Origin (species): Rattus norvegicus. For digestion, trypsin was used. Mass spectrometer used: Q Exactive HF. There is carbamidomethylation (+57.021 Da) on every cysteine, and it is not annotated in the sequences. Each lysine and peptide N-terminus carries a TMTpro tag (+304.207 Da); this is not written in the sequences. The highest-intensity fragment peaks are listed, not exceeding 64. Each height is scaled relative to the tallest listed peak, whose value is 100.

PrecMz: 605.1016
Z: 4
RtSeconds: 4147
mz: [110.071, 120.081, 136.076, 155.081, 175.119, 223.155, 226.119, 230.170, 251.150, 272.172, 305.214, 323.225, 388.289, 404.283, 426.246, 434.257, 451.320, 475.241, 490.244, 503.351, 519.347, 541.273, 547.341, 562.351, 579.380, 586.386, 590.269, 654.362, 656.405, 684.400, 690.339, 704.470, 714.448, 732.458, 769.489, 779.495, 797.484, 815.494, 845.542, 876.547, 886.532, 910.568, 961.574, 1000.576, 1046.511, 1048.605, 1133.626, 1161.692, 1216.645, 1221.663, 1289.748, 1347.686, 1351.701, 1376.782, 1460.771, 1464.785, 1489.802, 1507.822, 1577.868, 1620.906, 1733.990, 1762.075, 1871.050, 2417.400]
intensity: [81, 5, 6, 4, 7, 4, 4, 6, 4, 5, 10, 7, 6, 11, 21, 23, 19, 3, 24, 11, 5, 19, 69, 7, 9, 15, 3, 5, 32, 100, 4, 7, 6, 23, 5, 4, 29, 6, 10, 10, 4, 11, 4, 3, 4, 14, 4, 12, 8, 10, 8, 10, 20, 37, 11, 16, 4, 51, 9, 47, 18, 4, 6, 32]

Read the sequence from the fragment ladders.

The precursor ion (m/z 605.1016, charge 4+) has a neutral mass of 2416.377 Da.

With water plus a proton (19.018) as the starting point, the y ladder from the C-terminus reads:
y1 175.119: +156.101 = R
y2 272.172: +97.053 = P
y3 704.470: +432.298 = K(+304.21)
y5 961.574: +257.104 = possibly A + W, or E + Q
y6 1048.605: +87.031 = S
y7 1161.692: +113.087 = L/I
y8 1289.748: +128.056 = Q
y9 1376.782: +87.034 = S
y10 1507.822: +131.040 = M
y11 1620.906: +113.084 = L/I
y12 1733.990: +113.084 = L/I
y13 1871.050: +137.060 = H
Delta (MH+ - last y): 546.33 = possibly E + L/I, after taking off the terminal +304.21

Series: b; read from: N-terminus; start: a proton (1.007):
b1 434.257: +433.250 = E with the terminal +304.21
b2 547.341: +113.084 = L/I
b3 684.400: +137.059 = H
b4 797.484: +113.084 = L/I
b5 910.568: +113.084 = L/I

Together the steps give ELHLLMSQLS{257.104}KPR, with each open stretch written as its mass. L stands for leucine or isoleucine, which have the same mass.

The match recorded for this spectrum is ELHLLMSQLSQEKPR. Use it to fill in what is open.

257.104 = QE (calculated 257.101)
Peptide mass: 2416.376 Da (calculated).

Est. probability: 0.99
Peaks accounted for: 175.119 = y1 | 272.172 = y2 | 704.470 = y3 | 961.574 = y5 | 1048.605 = y6 | 1161.692 = y7 | 1289.748 = y8 | 1376.782 = y9 | 1507.822 = y10 | 1620.906 = y11 | 1733.990 = y12 | 1871.050 = y13 | 434.257 = b1 | 547.341 = b2 | 684.400 = b3 | 797.484 = b4 | 910.568 = b5 | 1489.802 = y10-18 | 519.347 = a2 | 656.405 = a3 | 769.489 = a4 | 223.155 = int LH-28 | 251.150 = int LH | 562.351 = int EK | 110.071 = Imm-H | 305.214 = tag ion